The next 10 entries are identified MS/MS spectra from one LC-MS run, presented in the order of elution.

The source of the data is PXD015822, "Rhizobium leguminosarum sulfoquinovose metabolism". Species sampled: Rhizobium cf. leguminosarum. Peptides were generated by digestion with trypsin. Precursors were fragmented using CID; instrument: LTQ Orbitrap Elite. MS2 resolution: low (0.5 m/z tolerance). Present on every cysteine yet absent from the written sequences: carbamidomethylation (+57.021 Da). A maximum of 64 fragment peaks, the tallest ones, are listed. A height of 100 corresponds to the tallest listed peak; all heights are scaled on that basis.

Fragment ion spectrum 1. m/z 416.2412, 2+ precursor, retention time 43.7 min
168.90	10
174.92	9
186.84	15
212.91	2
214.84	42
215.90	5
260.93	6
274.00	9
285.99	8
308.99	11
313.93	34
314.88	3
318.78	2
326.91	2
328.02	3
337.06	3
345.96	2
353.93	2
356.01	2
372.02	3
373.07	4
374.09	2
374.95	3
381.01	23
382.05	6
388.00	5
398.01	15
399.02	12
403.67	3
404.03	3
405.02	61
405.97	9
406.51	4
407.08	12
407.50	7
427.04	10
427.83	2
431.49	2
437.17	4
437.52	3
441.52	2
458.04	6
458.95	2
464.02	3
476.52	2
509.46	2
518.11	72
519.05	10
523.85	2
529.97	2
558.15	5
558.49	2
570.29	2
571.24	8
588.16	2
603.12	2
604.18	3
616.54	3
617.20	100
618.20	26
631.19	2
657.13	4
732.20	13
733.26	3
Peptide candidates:
  VDVIMVR	firm
PTMs: none | Share of listed intensity explained: 72%
Labelled peaks: 174.92 = y1; 186.84 = a2; 214.84 = b2; 274.00 = y2; 285.99 = a3; 308.99 = y5 2+; 313.93 = b3; 388.00 = y3-NH3; 405.02 = y3; 405.97 = y3 iso1; 407.08 = precursor-H2O 2+; 427.04 = b4; 518.11 = y4; 519.05 = y4 iso1; 558.15 = b5; 617.20 = y5; 618.20 = y5 iso1; 657.13 = b6; 732.20 = y6; 733.26 = y6 iso1

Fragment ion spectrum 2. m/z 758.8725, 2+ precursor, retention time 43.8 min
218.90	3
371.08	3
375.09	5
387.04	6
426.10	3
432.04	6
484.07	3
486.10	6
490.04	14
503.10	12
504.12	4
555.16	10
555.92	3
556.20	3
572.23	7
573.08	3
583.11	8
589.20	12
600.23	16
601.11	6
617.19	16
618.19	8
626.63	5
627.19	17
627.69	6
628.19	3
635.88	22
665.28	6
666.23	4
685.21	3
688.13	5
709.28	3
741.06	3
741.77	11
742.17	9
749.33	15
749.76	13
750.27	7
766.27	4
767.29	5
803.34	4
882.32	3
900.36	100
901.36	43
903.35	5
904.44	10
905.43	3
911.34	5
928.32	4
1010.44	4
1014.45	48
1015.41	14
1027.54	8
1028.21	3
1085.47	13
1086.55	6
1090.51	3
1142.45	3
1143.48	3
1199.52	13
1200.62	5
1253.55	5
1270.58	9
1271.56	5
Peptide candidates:
  FVANANPDVVDAER	firm
PTMs: none | Share of listed intensity explained: 73%
Labelled peaks: 375.09 = y3; 432.04 = b4; 486.10 = b5-NH3; 490.04 = y4; 503.10 = b5; 504.12 = b5 iso1; 572.23 = y5-NH3; 573.08 = y5-NH3 iso1; 589.20 = y5; 600.23 = b6-NH3; 601.11 = b6-NH3 iso1; 617.19 = b6; 618.19 = b6 iso1; 635.88 = y12 2+; 749.76 = precursor-H2O 2+; 803.34 = y7; 882.32 = y8-H2O; 900.36 = y8; 901.36 = y8 iso1; 911.34 = b9-NH3; 928.32 = b9; 1010.44 = b10-NH3; 1014.45 = y9; 1015.41 = y9 iso1; 1027.54 = b10; 1085.47 = y10; 1086.55 = y10 iso1; 1142.45 = b11; 1143.48 = b11 iso1; 1199.52 = y11; 1200.62 = y11 iso1; 1253.55 = y12-NH3; 1270.58 = y12; 1271.56 = y12 iso1

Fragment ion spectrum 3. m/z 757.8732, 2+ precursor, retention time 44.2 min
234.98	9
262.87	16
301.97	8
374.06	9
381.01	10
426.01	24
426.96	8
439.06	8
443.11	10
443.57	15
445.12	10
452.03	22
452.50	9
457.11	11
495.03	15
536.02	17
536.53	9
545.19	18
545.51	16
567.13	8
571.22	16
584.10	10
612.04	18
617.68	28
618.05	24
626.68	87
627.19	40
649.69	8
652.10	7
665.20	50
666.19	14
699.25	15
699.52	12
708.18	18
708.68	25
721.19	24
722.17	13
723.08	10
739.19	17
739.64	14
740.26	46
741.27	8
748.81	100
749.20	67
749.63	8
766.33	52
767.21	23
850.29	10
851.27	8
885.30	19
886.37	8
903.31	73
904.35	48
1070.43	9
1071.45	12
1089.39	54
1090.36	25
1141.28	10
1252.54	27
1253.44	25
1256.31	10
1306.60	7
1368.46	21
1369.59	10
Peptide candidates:
  VYYWHTGYAGGIK	firm
PTMs: none | Share of listed intensity explained: 62%
Labelled peaks: 234.98 = a2; 262.87 = b2; 374.06 = y4; 426.01 = b3; 426.96 = b3 iso1; 445.12 = y5; 452.03 = y9 2+; 545.19 = y10 2+; 571.22 = b9 2+; 584.10 = a4; 612.04 = b4; 626.68 = y11 2+; 665.20 = y7; 666.19 = y7 iso1; 708.18 = y12 2+; 721.19 = a5; 748.81 = precursor-H2O 2+; 766.33 = y8; 767.21 = y8 iso1; 850.29 = b6; 885.30 = y9-H2O; 903.31 = y9; 904.35 = y9 iso1; 1070.43 = b8; 1089.39 = y10; 1090.36 = y10 iso1; 1141.28 = b9; 1252.54 = y11; 1253.44 = y11 iso1; 1368.46 = b12; 1369.59 = b12 iso1

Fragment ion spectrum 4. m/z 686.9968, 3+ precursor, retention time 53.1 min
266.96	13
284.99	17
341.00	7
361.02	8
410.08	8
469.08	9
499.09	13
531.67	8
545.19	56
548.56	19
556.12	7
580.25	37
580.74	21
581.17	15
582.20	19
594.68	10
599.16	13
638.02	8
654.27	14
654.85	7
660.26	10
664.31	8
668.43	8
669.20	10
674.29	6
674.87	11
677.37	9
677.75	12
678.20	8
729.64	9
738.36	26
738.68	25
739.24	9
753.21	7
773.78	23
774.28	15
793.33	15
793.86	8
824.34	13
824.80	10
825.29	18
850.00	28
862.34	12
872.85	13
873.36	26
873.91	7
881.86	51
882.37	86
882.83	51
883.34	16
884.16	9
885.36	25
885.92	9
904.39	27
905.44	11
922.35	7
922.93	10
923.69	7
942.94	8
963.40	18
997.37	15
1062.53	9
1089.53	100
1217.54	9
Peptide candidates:
  HITTGEGGMIVTDSDALADR	firm
PTMs: none | Share of listed intensity explained: 25%
Labelled peaks: 361.02 = y3; 499.09 = b10 2+; 531.67 = y10 2+; 545.19 = y5; 548.56 = b11 2+; 599.16 = b12 2+; 654.27 = y12 2+; 660.26 = y6; 753.21 = b8; 793.33 = b16 2+; 850.00 = b17 2+; 862.34 = y8; 885.36 = b18 2+; 942.94 = b19 2+; 963.40 = y9; 997.37 = b10; 1062.53 = y10

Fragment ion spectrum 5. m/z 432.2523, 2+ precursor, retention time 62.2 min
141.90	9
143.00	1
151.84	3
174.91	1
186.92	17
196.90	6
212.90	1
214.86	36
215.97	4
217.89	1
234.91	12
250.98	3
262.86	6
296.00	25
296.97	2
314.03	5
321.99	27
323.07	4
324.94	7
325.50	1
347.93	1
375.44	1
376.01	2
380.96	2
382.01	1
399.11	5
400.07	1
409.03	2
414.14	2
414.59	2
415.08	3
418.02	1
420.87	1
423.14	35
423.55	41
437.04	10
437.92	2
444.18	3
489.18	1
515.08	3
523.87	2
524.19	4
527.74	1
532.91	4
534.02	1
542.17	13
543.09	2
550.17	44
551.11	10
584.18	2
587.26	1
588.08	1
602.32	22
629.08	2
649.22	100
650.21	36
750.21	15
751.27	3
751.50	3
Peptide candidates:
  ITVLDFR	firm
PTMs: none | Share of listed intensity explained: 73%
Labelled peaks: 186.92 = a2; 196.90 = b2-H2O; 214.86 = b2; 296.00 = b3-H2O; 314.03 = b3; 321.99 = y2; 324.94 = y5 2+; 399.11 = a4; 423.55 = precursor-H2O 2+; 437.04 = y3; 437.92 = y3 iso1; 524.19 = b5-H2O; 542.17 = b5; 543.09 = b5 iso1; 550.17 = y4; 551.11 = y4 iso1; 649.22 = y5; 650.21 = y5 iso1; 750.21 = y6; 751.27 = y6 iso1

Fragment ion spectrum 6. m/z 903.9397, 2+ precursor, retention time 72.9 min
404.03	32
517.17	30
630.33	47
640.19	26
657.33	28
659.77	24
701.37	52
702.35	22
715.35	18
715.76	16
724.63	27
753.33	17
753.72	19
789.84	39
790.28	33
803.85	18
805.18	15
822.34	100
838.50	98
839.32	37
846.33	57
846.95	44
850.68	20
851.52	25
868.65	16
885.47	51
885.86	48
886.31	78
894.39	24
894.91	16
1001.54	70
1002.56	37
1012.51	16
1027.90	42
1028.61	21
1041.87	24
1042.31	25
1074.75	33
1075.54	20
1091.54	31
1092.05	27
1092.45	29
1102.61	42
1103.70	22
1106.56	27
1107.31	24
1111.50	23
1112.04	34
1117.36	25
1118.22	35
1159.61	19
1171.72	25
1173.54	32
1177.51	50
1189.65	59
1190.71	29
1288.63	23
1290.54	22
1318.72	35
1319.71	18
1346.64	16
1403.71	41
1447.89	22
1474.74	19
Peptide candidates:
  DLMEESTYHALIAASR	firm
PTMs: none | Share of listed intensity explained: 44%
Labelled peaks: 517.17 = y5; 630.33 = y6; 659.77 = y12 2+; 701.37 = y7; 702.35 = y7 iso1; 724.63 = y13 2+; 789.84 = y14 2+; 838.50 = y8; 839.32 = y8 iso1; 846.33 = y15 2+; 894.91 = precursor-H2O 2+; 1001.54 = y9; 1002.56 = y9 iso1; 1102.61 = y10; 1103.70 = y10 iso1; 1106.56 = b9; 1177.51 = b10; 1189.65 = y11; 1190.71 = y11 iso1; 1290.54 = b11; 1318.72 = y12; 1319.71 = y12 iso1; 1403.71 = b12; 1474.74 = b13

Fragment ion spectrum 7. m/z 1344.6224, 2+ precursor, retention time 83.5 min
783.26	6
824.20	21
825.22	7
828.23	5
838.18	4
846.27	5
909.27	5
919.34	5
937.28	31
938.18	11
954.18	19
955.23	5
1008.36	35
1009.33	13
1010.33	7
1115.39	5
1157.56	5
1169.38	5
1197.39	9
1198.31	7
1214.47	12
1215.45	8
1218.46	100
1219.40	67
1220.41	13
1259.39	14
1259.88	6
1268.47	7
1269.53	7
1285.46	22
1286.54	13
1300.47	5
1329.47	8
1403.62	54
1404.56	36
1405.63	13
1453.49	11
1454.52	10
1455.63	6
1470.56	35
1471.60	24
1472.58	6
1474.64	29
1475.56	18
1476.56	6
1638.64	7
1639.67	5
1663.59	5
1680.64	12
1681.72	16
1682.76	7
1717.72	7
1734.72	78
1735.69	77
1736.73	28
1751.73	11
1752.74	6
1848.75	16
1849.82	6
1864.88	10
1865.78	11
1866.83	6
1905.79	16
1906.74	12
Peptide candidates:
  VAGFCTFGNPYAGQPIAIECTAESK	good
PTMs: only the fixed ones | Share of listed intensity explained: 85%
Labelled peaks: 783.26 = b7; 824.20 = y7; 825.22 = y7 iso1; 919.34 = y8-H2O; 937.28 = y8; 938.18 = y8 iso1; 954.18 = b9; 955.23 = b9 iso1; 1008.36 = y9; 1009.33 = y9 iso1; 1157.56 = y21 2+; 1197.39 = b11-NH3; 1198.31 = b11-NH3 iso1; 1214.47 = b11; 1215.45 = b11 iso1; 1218.46 = y11; 1219.40 = y11 iso1; 1259.39 = y23 2+; 1268.47 = b12-NH3; 1269.53 = b12-NH3 iso1; 1285.46 = b12; 1286.54 = b12 iso1; 1329.47 = y12-NH3; 1403.62 = y13; 1404.56 = y13 iso1; 1453.49 = b14-NH3; 1454.52 = b14-NH3 iso1; 1470.56 = b14; 1471.60 = b14 iso1; 1474.64 = y14; 1475.56 = y14 iso1; 1663.59 = b16-NH3; 1680.64 = b16; 1717.72 = y16-NH3; 1734.72 = y16; 1735.69 = y16 iso1; 1751.73 = b17; 1752.74 = b17 iso1; 1848.75 = y17; 1849.82 = y17 iso1; 1864.88 = b18; 1865.78 = b18 iso1; 1905.79 = y18; 1906.74 = y18 iso1

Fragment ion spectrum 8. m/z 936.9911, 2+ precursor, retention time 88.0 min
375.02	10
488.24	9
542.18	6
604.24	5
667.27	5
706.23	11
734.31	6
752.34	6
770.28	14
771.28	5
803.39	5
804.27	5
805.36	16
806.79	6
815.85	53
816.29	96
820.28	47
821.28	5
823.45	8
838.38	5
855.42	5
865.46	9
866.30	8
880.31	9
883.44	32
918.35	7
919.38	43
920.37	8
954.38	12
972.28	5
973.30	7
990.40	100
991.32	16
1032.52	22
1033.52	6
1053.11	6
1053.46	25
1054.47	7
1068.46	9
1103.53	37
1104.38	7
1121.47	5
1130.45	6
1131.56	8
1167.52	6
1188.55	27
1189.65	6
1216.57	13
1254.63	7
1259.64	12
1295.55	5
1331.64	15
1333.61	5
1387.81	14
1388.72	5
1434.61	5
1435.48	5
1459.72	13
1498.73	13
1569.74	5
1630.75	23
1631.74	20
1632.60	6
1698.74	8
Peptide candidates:
  VSQVQDLIAVNSMLAER	firm
PTMs: none | Share of listed intensity explained: 54%
Labelled peaks: 375.02 = y3; 488.24 = y4; 542.18 = b5; 706.23 = y6; 752.34 = b7-H2O; 770.28 = b7; 771.28 = b7 iso1; 803.39 = y7-NH3; 820.28 = y7; 821.28 = y7 iso1; 855.42 = a8; 865.46 = b8-H2O; 883.44 = b8; 919.38 = y8; 920.37 = y8 iso1; 954.38 = b9; 973.30 = y9-NH3; 990.40 = y9; 991.32 = y9 iso1; 1053.46 = b10; 1054.47 = b10 iso1; 1103.53 = y10; 1104.38 = y10 iso1; 1167.52 = b11; 1216.57 = y11; 1254.63 = b12; 1331.64 = y12; 1459.72 = y13; 1498.73 = b14; 1569.74 = b15; 1698.74 = b16

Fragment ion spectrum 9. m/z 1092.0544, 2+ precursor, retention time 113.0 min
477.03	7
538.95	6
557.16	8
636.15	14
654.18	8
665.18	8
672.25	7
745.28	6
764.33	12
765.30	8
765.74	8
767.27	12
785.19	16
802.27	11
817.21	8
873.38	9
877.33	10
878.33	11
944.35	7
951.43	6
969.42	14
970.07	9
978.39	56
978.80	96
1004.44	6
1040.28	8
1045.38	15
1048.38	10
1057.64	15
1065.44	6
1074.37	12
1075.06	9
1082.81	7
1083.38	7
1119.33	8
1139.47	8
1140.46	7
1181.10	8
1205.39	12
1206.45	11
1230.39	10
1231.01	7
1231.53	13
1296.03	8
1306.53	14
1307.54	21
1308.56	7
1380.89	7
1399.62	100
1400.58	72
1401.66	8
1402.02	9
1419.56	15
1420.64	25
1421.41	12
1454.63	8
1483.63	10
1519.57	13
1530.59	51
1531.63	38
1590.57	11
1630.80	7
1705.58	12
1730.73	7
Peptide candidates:
  HDLIDAVLTSDADDLLMVAR	good
PTMs: none | Share of listed intensity explained: 17%
Labelled peaks: 654.18 = y12 2+; 665.18 = b6; 764.33 = b7; 877.33 = b8; 969.42 = b18 2+; 978.39 = b9; 1065.44 = b10; 1205.39 = y11; 1206.45 = y11 iso1; 1306.53 = y12; 1419.56 = y13

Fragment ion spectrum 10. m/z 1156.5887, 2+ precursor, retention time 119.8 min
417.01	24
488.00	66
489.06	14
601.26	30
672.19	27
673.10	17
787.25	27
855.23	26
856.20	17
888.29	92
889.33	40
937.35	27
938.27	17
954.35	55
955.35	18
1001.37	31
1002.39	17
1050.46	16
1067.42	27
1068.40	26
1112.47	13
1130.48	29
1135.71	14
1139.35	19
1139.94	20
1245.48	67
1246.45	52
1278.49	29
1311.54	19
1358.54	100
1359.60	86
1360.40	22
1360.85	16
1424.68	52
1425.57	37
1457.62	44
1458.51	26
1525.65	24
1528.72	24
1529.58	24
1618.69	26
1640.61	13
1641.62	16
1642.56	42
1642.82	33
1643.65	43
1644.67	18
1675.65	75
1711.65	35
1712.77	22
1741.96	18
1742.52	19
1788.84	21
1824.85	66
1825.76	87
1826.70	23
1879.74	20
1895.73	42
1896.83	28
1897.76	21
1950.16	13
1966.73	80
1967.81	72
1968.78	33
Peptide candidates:
  DVENIVNAVLDEITDALAAGNR	firm
PTMs: none | Share of listed intensity explained: 77%
Labelled peaks: 417.01 = y4; 488.00 = y5; 489.06 = y5 iso1; 601.26 = y6; 672.19 = y7; 787.25 = y8; 855.23 = b8; 856.20 = b8 iso1; 888.29 = y9; 889.33 = y9 iso1; 937.35 = b9-NH3; 938.27 = b9-NH3 iso1; 954.35 = b9; 955.35 = b9 iso1; 1001.37 = y10; 1002.39 = y10 iso1; 1050.46 = b10-NH3; 1067.42 = b10; 1112.47 = y11-H2O; 1130.48 = y11; 1245.48 = y12; 1246.45 = y12 iso1; 1311.54 = b12; 1358.54 = y13; 1359.60 = y13 iso1; 1424.68 = b13; 1425.57 = b13 iso1; 1457.62 = y14; 1458.51 = y14 iso1; 1525.65 = b14; 1528.72 = y15; 1529.58 = y15 iso1; 1640.61 = b15; 1641.62 = b15 iso1; 1642.56 = y16; 1711.65 = b16; 1712.77 = b16 iso1; 1741.96 = y17; 1824.85 = b17; 1825.76 = b17 iso1; 1895.73 = b18; 1896.83 = b18 iso1; 1966.73 = b19; 1967.81 = b19 iso1